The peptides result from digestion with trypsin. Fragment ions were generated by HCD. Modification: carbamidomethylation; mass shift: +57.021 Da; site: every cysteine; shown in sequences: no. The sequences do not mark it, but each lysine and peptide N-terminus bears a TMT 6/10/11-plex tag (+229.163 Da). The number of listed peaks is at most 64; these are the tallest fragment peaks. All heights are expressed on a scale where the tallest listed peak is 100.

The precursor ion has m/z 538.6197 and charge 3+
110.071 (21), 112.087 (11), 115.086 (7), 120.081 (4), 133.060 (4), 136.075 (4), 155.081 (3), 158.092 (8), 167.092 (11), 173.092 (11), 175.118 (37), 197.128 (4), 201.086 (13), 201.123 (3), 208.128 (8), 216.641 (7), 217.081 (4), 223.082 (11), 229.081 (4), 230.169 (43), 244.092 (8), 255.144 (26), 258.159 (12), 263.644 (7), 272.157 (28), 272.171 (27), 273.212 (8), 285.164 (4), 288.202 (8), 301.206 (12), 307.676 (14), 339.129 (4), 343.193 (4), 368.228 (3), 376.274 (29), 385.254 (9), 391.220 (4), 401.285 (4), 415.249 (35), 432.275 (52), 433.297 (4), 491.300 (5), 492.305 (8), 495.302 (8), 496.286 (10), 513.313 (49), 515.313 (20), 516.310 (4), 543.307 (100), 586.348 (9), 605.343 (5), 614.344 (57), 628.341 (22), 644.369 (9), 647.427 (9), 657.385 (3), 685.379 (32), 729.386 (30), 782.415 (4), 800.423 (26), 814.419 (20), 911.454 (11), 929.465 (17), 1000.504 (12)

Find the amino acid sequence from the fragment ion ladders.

Precursor (3+) at m/z 538.6197: neutral mass 1612.837 Da.

y ladder (C-terminus first), start = water + proton (19.018):
y1 175.118: +156.100 = R
y2 272.171: +97.053 = P
y3 385.254: +113.083 = L/I
y4 513.313: +128.059 = Q
y5 628.341: +115.028 = D
y6 729.386: +101.045 = T
y7 800.423: +71.037 = A
y8 929.465: +129.042 = E
y9 1000.504: +71.039 = A
Step from the final y ion to the whole peptide (MH+): 613.34 = a gap, not read here

For the b series, read from the N-terminus and start from a proton (1.007):
b1 301.206: +300.199 = A with the terminal +229.16
b2 415.249: +114.043 = N
b3 543.307: +128.058 = Q
b4 614.344: +71.037 = A
b5 685.379: +71.035 = A
b6 814.419: +129.040 = E

The match is ANQAAEATDQLPR (calculated mass 1612.837 Da). The masses do not tell L from I, so that choice is not read from the ladders.

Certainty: near certain
Assignments: 112.087 is imm R-17; 155.081 is internal AT-18; 158.092 is y1-17; 173.092 is internal AT; 175.118 is y1; 201.086 is internal AE; 217.081 is internal TD; 230.169 is tag ion; 244.092 is internal DQ; 255.144 is y2-17; 272.171 is y2; 273.212 is a1; 301.206 is b1; 368.228 is y3-17; 385.254 is y3; 415.249 is b2; 495.302 is y4-18; 496.286 is y4-17; 513.313 is y4; 515.313 is a3; 543.307 is b3; 586.348 is a4; 614.344 is b4; 628.341 is y5; 657.385 is a5; 685.379 is b5; 729.386 is y6; 782.415 is y7-18; 800.423 is y7; 814.419 is b6; 911.454 is y8-18; 929.465 is y8; 1000.504 is y9